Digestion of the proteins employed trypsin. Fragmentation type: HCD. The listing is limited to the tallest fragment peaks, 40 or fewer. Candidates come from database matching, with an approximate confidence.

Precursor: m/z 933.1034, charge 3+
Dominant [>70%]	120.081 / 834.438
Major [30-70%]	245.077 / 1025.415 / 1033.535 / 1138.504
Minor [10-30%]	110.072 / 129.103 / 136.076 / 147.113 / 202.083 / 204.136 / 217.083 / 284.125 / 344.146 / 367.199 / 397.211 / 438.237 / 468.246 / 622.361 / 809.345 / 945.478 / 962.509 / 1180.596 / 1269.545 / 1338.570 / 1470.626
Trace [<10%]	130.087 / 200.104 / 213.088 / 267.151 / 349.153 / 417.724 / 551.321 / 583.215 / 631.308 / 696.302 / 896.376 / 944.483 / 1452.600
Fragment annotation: {"147.11": "y1", "204.14": "y2", "367.20": "y3", "438.24": "y4", "551.32": "y5", "622.36": "y6", "834.44": "y8", "417.72": "y8 2+", "962.51": "y9", "1033.54": "y10", "1180.60": "y11", "245.08": "b2", "344.15": "b3", "896.38": "b8", "1025.42": "b9", "1138.50": "b10", "1269.55": "b11", "1470.63": "b13", "809.35": "b14 2+", "129.10": "y1-H2O", "130.09": "y1-NH3", "944.48": "y9-H2O", "945.48": "y9-NH3", "1338.57": "b12-H2O", "1452.60": "b13-H2O", "217.08": "a2", "200.10": "int. AQ", "202.08": "int. SN", "213.09": "int. PD", "284.13": "int. PDA", "349.15": "int. SNF", "397.21": "int. PDAL", "468.25": "int. PDALA", "631.31": "int. PDALAY", "110.07": "imm(H)", "120.08": "imm(F)", "136.08": "imm(Y)"}
Likeliest peptide: DEVVSNHDELMSNFFAQPDALAYGK
ID confidence: good
PTMs: none; Chemical formula: C123H181N31O42S; Monoisotopic mass: 2796.2701 Da; Precursor mass error: +6.5 ppm; Intensity explained: 97%; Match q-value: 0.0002; Residues the ladder does not order: D1-E2, V4-D8, S12-N13, P18-D19